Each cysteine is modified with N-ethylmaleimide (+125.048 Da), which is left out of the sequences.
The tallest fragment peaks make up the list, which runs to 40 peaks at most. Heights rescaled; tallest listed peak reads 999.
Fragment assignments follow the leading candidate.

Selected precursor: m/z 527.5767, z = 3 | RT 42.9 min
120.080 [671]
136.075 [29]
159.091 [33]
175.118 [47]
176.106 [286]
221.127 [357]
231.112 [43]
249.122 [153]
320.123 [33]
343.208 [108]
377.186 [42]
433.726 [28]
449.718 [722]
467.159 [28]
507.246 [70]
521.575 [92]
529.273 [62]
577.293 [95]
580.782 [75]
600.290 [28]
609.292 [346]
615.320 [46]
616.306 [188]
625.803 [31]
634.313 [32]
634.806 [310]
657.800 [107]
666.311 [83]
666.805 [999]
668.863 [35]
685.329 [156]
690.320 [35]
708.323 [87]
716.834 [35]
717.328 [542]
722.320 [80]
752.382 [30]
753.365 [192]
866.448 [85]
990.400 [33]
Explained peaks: Imm-F 120.080, y1 175.118, a2 221.127, b2-18 231.112, b2 249.122, int(DGF) 320.123, y3 343.208, y7^2 377.186, y8^2 433.726, int(DGFM[Oxidation]) 467.159, y9^2 507.246, precursor-18^3 521.575, y5 529.273, y11-64^2 577.293, y10^2 580.782, y11-18^2 600.290, y11^2 609.292, y6 616.306, y12-64^2 634.806, y12-18^2 657.800, y12^2 666.805, y13-64^2 685.329, y13-18^2 708.323, y13^2 717.328, y7 753.365, y8 866.448
Interpretation: FTDGFM[Oxidation]LHSGQ[Deamidated]PAR
How sure: very likely, 95%
Modifications: oxidation on M6 and deamidation on Q11 | Precursor error: -0.4 ppm | Share of listed intensity explained: 77% | Bond coverage: 11 of 13 | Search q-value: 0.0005

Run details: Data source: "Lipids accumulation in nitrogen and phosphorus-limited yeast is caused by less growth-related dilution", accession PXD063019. Organisms in this study: Yarrowia lipolytica and Rhodotorula toruloides. The sample: strain: IFO0880; material: cells; method: label-free data-dependent acquisition, Orbitrap Fusion Lumos. Proteins were proteolysed with trypsin. Fragment ions were generated by HCD.